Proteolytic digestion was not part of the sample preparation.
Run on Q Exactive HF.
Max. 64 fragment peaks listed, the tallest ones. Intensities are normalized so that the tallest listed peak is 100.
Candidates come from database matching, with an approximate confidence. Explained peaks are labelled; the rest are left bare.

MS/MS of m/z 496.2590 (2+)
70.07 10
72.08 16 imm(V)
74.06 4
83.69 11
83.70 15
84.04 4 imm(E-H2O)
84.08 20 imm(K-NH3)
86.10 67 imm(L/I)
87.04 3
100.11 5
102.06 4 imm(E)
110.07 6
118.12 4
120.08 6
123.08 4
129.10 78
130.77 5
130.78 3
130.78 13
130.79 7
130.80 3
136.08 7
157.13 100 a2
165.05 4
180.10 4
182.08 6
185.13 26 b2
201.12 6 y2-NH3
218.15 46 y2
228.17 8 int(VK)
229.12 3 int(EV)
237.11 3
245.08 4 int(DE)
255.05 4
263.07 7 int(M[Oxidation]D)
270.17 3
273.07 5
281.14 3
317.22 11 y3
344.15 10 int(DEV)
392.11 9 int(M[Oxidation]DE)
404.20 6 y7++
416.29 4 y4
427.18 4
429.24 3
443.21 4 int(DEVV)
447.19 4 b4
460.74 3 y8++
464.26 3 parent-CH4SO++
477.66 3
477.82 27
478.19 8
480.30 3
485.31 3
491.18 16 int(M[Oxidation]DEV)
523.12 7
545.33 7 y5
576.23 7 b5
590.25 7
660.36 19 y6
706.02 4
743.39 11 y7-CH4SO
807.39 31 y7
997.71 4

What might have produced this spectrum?
ALM[Oxidation]DEVVKA
Confidence: very high
Next best: none in contention

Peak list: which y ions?
y2, y3, y4, y5, y6, y7 and y8.

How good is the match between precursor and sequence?
The calculated value is m/z 496.2601, and the resulting error is -2.2 ppm.

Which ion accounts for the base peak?
That peak, m/z 157.13, is a2: the first 2 residues (AL), charge 1+, minus CO.

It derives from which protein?
Phosphoglycerate kinase 1 (PGK1, P00558), residues 354 to 362.